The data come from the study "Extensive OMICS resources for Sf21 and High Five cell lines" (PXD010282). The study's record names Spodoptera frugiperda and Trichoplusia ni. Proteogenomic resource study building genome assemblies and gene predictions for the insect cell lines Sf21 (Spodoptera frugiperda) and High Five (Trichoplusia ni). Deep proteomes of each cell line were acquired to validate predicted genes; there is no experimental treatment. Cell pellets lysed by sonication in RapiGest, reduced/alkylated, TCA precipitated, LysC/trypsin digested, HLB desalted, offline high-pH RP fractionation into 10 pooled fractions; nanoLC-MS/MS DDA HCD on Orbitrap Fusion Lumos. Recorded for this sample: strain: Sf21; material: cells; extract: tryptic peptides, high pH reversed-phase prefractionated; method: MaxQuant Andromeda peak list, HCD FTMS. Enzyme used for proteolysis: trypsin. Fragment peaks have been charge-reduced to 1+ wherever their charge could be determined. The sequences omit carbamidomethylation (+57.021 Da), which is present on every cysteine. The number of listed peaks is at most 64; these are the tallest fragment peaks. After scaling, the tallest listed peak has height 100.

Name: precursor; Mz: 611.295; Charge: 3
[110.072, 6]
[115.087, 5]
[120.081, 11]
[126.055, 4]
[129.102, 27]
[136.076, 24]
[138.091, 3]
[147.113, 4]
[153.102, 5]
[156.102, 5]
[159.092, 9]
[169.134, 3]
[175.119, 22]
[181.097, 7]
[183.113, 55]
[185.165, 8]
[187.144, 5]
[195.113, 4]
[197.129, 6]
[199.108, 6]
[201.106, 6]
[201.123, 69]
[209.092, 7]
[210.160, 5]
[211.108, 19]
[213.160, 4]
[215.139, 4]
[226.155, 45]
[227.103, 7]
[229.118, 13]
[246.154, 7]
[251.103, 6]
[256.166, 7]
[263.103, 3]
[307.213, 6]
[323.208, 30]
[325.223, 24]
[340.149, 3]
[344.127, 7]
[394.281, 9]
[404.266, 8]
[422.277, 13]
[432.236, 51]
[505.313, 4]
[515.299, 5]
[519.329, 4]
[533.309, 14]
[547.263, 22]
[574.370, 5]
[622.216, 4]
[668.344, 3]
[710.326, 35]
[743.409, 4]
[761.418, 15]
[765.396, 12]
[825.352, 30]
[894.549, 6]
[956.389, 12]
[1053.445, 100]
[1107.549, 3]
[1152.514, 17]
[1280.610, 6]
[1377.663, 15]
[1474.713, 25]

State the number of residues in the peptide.
It has 15 residues.

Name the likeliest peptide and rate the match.
EVEPPKVPMDYDWAR, probability 0.99

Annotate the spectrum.
ion	m/z
Y immonium	136.076
W immonium	159.092
internal-VP-CO	169.134
y1	175.119
internal-PP	195.113
internal-VP	197.129
internal-EP-CO	199.108
a2	201.123
internal-EP-H2O	209.092
b2-H2O	211.108
internal-PK	226.155
internal-EP	227.103
b2	229.118
y2	246.154
internal-PPK	323.208
internal-PKV	325.223
b3-H2O	340.149
internal-PMD	344.127
internal-PPKV	422.277
y3	432.236
internal-PPKVP	519.329
y4	547.263
internal-PMDYD	622.216
internal-PKVPMD	668.344
y5	710.326
b7-H2O	761.418
y6	825.352
y7	956.389
y8	1053.445
y9	1152.514
y10	1280.610
y11	1377.663
y12	1474.713